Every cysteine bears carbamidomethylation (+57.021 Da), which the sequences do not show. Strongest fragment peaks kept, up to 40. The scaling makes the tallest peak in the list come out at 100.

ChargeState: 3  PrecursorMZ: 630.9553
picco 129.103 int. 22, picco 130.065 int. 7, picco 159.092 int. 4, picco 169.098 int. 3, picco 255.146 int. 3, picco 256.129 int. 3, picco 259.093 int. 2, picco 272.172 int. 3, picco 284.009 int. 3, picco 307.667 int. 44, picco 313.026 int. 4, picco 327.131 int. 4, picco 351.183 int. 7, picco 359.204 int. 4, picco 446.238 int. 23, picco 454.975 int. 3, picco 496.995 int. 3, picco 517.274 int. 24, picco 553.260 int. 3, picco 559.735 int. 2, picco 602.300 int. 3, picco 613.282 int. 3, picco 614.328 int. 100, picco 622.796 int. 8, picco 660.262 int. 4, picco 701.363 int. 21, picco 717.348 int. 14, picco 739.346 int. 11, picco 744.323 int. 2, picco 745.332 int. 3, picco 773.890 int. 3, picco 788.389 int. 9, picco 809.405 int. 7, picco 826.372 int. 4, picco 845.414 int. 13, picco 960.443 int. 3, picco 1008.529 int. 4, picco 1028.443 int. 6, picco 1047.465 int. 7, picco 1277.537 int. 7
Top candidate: EEKPSWSSDGSSPASSPR - 99%
PTMs: none
Molecular formula: C78H119N23O32
Calculated monoisotopic mass: 1889.8391 Da
Error: +2.6 ppm
Share of listed intensity explained: 77%
Order not fixed by the main ion series: K3-S7, P17-R18
Assigned peaks:
y6: 614.328
y6(2+): 307.667
y5: 517.274
y4: 446.238
y7: 701.363
y9: 845.414
b6-18: 739.346
y8: 788.389
b12: 1277.537
y11: 1047.465
y7(2+): 351.183
b9-18: 1028.443
internal PSWSSD: 660.262
b7-18: 826.372
imm. W: 159.092
y3: 359.204
internal PA: 169.098
y10: 960.443
y2-17: 255.146
y2: 272.172
b5-18: 553.260
internal SPA: 256.129
y15-17(2+): 744.323
b2: 259.093

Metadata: The biological source of the sample is Homo sapiens. Dissociation method: HCD.